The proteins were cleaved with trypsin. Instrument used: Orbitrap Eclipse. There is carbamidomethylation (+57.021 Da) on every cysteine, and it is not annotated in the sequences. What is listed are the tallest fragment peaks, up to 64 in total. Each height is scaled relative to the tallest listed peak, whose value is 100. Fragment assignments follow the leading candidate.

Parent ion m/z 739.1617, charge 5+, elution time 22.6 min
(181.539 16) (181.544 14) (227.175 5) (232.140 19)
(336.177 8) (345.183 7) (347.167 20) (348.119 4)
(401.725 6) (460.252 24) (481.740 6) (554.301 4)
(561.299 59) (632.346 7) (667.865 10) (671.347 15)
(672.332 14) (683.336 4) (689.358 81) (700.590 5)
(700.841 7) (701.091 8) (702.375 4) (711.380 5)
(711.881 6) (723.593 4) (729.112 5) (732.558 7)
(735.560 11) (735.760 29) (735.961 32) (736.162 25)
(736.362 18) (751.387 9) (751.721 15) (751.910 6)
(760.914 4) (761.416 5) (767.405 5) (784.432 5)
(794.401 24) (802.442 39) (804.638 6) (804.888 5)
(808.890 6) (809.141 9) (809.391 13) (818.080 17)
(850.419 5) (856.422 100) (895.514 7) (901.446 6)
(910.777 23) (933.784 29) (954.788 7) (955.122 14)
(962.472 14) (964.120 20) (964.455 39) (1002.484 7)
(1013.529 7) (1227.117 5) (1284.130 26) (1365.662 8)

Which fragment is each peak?
232.140 y2+ | 347.167 y3+ | 460.252 y4+ | 561.299 y5+ | 689.358 y6+ | 345.183 y6++ | 802.442 y7+ | 401.725 y7++ | 962.472 y8+ | 481.740 y8++ | 227.175 b2+ | 895.514 b7+ | 554.301 b9++ | 632.346 b11++ | 667.865 b12++ | 711.380 b13++ | 760.914 b14++ | 1013.529 b18++ | 751.387 b20+++ | 794.401 b21+++ | 818.080 b22+++ | 1284.130 b23++ | 856.422 b23+++ | 1365.662 b24++ | 910.777 b24+++ | 964.120 b25+++ | 671.347 y6-H2O+ | 672.332 y6-NH3+ | 336.177 y6-H2O++ | 784.432 y7-H2O+ | 702.375 b13-H2O++ | 751.910 b14-H2O++ | 735.560 precursor-H2O^5 | 735.760 precursor-NH3^5 | 711.881 b13++ isotope | 735.961 precursor-NH3^5 isotope | 736.162 precursor-NH3^5 2nd isotope | 736.362 precursor-NH3^5 3rd isotope | 751.721 b20+++ isotope | 761.416 b14++ isotope | 964.455 b25+++ isotope

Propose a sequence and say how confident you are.
LLLFDRHPDGVASVSFRDPEEADYCIQTLDGR (very strong, 99%)